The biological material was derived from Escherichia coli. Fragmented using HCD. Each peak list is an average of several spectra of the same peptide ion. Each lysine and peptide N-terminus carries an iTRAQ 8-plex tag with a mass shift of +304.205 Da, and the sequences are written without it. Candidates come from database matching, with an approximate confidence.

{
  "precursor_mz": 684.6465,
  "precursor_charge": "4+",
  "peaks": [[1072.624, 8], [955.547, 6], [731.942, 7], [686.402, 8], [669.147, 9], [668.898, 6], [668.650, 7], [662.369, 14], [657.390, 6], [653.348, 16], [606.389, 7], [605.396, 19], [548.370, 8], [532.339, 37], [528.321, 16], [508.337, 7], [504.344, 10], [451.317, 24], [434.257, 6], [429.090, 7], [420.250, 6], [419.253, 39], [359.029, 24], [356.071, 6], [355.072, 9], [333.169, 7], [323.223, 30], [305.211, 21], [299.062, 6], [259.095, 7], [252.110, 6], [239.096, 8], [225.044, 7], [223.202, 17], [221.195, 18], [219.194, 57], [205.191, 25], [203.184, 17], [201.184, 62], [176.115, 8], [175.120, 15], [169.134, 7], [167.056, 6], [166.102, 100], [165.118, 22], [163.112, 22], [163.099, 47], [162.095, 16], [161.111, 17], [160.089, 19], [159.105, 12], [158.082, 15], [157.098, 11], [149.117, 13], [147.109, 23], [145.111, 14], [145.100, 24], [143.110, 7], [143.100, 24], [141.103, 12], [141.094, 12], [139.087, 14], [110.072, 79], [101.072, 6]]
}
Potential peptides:
  NIPVGSTVHNVEM(ox)KPGK, near certain
Molecular formula: C99[13C]21H203N32[15N]3O34S
Calculated mass: 2734.5568 Da
Cleavages seen: 8 of 16
Species: Escherichia coli
Order not shown by the fragments: P3-V8, H9-N10, E12-K14
Assigned peaks:
imm H	110.072
tag ion	305.211
b1	419.253
b1 isotope	420.250
y1	451.317
a2	504.344
y2	508.337
b2	532.339
y3	605.396
y3 isotope	606.389
y6++	657.390
b10++	662.369
precursor-CH4SO++++	668.650
precursor-CH4SO++++ isotope	668.898
precursor-CH4SO++++ 2nd isotope	669.147
b7-H2O	955.547
b8	1072.624